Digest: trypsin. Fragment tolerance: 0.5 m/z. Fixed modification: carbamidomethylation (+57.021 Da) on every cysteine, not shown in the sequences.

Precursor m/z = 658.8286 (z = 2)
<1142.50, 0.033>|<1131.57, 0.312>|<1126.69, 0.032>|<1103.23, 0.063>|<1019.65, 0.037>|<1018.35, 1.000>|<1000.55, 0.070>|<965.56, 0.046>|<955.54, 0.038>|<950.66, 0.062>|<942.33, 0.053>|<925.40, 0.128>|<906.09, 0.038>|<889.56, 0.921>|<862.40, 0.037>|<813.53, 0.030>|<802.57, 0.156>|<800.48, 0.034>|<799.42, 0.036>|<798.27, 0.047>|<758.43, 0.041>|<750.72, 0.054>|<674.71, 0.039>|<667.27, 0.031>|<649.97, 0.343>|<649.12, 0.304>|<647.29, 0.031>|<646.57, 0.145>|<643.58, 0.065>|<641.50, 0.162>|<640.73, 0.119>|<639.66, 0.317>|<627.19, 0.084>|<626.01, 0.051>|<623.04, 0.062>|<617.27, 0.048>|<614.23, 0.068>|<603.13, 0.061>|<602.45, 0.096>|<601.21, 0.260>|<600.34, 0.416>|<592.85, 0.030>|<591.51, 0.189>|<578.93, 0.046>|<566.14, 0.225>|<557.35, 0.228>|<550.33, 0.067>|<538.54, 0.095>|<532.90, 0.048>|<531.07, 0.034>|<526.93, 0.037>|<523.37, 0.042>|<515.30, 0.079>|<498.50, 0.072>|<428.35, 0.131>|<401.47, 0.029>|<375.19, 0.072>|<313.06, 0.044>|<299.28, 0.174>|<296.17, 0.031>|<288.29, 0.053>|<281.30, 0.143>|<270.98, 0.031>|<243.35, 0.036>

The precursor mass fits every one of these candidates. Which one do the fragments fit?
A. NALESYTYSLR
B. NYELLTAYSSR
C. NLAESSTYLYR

Answer: A

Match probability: 99%
Explained peaks: 1018.35 = y8+ | 889.56 = y7+ | 649.97 = prec-H2O++ | 639.66 = y5+ | 1131.57 = y9+ | 557.35 = y9-H2O++ | 299.28 = b3+ | 802.57 = y6+ | 281.30 = b3-H2O+ | 428.35 = b4+ | 925.40 = b8-NH3+ | 640.73 = y5+ isotope | 538.54 = y4+ | 515.30 = b5+ | 375.19 = y3+ | 1000.55 = y8-H2O+ | 288.29 = y2+ | 1142.50 = b10+